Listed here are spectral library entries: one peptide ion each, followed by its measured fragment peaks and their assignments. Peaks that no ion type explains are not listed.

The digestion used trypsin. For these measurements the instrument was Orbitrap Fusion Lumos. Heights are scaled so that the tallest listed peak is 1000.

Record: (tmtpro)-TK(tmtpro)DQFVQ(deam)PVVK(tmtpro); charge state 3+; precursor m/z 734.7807
{305.213, 137} [cleaved tag]
{406.262, 71} [b1+]
{451.320, 874} [y1+]
{477.299, 581} [b3++]
{541.328, 387} [b4++]
{550.388, 567} [y2+]
{614.862, 784} [b5++]
{649.454, 174} [y3+]
{664.397, 550} [b6++]
{728.919, 845} [b7++]
{746.510, 1000} [y4+]
{826.977, 162} [b9++]
{875.551, 220} [y5+]
{953.594, 85} [b3+]
{974.621, 82} [y6+]
{1228.723, 66} [b5+]
{1232.724, 46} [y8-NH3+]
{1249.749, 42} [y8+]
{1327.789, 117} [b6+]
{1456.828, 161} [b7+]
Reliability: 99%

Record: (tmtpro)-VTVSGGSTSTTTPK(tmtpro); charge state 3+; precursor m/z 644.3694
{274.690, 127} [y2++]
{305.215, 145} [cleaved tag]
{376.288, 68} [a1+]
{404.284, 166} [b1+]
{451.319, 389} [y1+]
{505.330, 153} [b2+]
{548.372, 1000} [y2+]
{586.387, 73} [b3-H2O+]
{604.399, 226} [b3+]
{649.418, 113} [y3+]
{691.430, 221} [b4+]
{748.455, 93} [b5+]
{805.471, 275} [b6+]
{874.492, 94} [b7-H2O+]
{892.498, 143} [b7+]
{975.545, 98} [b8-H2O+]
Reliability: 99%